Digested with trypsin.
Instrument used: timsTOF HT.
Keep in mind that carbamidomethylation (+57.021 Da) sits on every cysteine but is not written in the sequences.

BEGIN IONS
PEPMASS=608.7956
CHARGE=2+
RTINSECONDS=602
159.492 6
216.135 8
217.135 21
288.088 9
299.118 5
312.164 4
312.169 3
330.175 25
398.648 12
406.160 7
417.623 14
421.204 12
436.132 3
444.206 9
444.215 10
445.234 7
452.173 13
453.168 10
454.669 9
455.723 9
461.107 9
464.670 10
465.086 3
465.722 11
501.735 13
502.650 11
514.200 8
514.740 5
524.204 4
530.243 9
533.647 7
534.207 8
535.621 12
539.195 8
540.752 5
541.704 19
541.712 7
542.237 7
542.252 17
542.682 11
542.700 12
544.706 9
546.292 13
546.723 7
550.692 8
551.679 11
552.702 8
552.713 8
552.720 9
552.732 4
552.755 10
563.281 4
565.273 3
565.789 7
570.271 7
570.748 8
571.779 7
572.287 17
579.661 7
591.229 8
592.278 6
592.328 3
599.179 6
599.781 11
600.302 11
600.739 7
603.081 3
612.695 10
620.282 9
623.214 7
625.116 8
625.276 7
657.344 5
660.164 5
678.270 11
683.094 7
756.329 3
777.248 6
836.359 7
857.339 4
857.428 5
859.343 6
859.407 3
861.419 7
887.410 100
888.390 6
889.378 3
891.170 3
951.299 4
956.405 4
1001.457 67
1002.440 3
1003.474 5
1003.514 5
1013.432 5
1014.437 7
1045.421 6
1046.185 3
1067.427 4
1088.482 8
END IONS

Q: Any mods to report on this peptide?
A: Modifications to report: none.

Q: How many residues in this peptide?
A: The peptide is 12 residues long.

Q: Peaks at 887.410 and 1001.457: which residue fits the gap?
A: With a residue mass of 114.043, asparagine (N) matches the gap of 114.047.

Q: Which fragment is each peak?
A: 216.14: b2 | 312.17: b3-H2O | 330.18: b3 | 444.21: y9++ | 445.23: y5 | 542.25: b5 | 546.29: y6 | 565.27: y11++ | 599.78: parent-H2O++ | 887.41: y9 | 1001.46: y10 | 1013.43: b10

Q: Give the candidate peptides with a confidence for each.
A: SKNPDETSPGGK
Confidence in the match: 98%

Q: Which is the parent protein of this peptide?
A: Uncharacterized protein (NEF87_002070, A0ABY6HQW4), residues 164 to 175.

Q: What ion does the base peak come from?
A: That peak, m/z 887.410, is y9: the last 9 residues (PDETSPGGK), charge 1+.

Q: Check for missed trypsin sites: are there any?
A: 1 skipped, after K2.